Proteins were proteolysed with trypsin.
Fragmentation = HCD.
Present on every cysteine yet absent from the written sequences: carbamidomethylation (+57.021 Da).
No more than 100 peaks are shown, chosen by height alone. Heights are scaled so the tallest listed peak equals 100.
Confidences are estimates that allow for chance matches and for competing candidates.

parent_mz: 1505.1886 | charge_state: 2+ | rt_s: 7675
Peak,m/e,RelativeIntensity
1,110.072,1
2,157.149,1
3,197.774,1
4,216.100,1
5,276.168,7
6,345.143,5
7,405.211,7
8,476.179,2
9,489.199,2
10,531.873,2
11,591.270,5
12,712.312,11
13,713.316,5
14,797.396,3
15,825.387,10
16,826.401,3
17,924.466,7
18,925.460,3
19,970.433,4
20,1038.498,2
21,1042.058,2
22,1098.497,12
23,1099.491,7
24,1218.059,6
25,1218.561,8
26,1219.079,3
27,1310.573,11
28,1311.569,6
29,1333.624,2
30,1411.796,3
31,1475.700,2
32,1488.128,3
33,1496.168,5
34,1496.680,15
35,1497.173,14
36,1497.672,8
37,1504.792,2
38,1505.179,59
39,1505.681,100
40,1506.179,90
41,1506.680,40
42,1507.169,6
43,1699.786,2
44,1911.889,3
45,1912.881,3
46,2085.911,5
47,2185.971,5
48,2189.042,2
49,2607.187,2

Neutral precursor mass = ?
Multiplying (m/z − 1.00728) by 2 gives a neutral mass of 3008.363 Da.

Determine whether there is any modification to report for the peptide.
No.

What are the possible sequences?
SQEMVHLVNKESSETPDQFMTADETR
How sure: confident
Alternative assignments: none close

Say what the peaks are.
1505.681 precursor²⁺ isotope, 1506.179 precursor²⁺ 2nd isotope, 1505.179 precursor²⁺, 1506.680 precursor²⁺ 3rd isotope, 1496.680 precursor-NH3²⁺, 1497.173 precursor-NH3²⁺ isotope, 1098.497 y9, 1310.573 y11, 712.312 b6, 825.387 b7, 1497.672 precursor-NH3²⁺ 2nd isotope, 1218.561 y21²⁺ isotope, 1099.491 y9 isotope, 924.466 b8, 405.211 y3, 276.168 y2, 1311.569 y11 isotope, 1218.059 y21²⁺, 713.316 b6 isotope, 591.270 y5, 345.143 b3, 2085.911 y18, 1496.168 precursor-H2O²⁺, 970.433 y8, 1912.881 b17 isotope, 1911.889 b17, 797.396 a7, 476.179 b4, 1699.786 b15, 1038.498 b9, 110.072 imm. H, 216.100 b2

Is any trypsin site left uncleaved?
1; cleavage was missed after K10.

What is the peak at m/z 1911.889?
The signal at m/z 1911.889 corresponds to b17, namely the first 17 residues (SQEMVHLVNKESSETPD), charge 1+.

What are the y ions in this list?
y2, y3, y5, y8, y9, y11, y18 and y21.

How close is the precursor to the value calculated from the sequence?
Using the theoretical m/z of 1505.1819, one obtains an error of +4.5 ppm.